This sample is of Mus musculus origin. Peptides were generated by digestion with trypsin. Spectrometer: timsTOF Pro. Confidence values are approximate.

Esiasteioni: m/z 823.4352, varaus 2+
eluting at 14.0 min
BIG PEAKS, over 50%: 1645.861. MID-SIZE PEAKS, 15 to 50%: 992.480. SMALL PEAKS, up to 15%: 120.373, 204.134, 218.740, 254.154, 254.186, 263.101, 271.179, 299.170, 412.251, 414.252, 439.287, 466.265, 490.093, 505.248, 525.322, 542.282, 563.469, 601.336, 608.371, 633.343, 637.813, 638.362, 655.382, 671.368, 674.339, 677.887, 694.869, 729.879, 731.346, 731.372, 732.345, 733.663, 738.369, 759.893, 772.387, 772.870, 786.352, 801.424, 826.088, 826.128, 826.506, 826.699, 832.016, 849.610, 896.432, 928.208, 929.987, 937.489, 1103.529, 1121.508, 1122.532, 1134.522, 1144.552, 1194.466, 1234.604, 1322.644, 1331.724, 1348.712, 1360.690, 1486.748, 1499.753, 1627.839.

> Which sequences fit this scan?
[+57.0215]-LQLLEPFDKWDGK
Chance of being right: 0.90

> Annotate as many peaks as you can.
- precursor, 1645.861
- y8, 992.480
- y10, 1234.604
- y12 2+, 738.369
- b3, 412.251
- a2, 271.179
- y4, 505.248
- y5, 633.343
- y9, 1121.508
- y9-H2O, 1103.529
- b2, 299.170
- y2, 204.134
- b12, 1499.753
- y12-NH3 2+, 729.879
- y6-NH3, 731.346
- y11 2+, 674.339

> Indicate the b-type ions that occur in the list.
b2, b3 and b12.

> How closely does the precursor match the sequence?
Calculated m/z: 823.4329; error: +2.8 ppm.